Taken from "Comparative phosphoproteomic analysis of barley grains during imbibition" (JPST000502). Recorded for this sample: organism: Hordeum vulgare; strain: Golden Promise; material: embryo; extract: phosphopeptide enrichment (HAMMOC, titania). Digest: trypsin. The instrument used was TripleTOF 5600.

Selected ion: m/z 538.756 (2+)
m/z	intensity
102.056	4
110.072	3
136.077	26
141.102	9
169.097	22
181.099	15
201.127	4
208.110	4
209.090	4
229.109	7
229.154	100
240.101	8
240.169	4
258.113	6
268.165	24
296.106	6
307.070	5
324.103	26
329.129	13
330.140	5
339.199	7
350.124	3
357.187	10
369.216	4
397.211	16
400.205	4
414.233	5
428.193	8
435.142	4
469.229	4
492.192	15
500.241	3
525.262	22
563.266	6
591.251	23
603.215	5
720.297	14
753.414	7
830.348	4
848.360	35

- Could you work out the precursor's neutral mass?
  Multiplying (m/z − 1.00728) by 2 gives a neutral mass of 1075.497 Da.

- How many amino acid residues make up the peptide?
  It has 9 residues.

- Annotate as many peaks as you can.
  * 229.154 = y2
* 848.360 = b7
* 136.077 = Y immonium
* 324.103 = b2
* 268.165 = PAV internal
* 591.251 = b5
* 169.097 = PA internal
* 397.211 = PAVE internal
* 492.192 = b4
* 720.297 = b6
* 329.129 = C[+57.0215]PA internal
* 141.102 = PA-CO internal
* 428.193 = C[+57.0215]PAV internal
* 753.414 = y7
* 563.266 = a5
* 296.106 = a2
* 469.229 = y4-NH3
* 830.348 = b7-H2O
* 102.056 = E immonium

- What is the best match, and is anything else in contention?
  #1 YC[+57.0215]PAVEQPL	98%

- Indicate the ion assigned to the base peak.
  For m/z 229.154, the assignment is y2: the last 2 residues (PL), charge 1+.

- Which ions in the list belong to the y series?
  y2 and y7.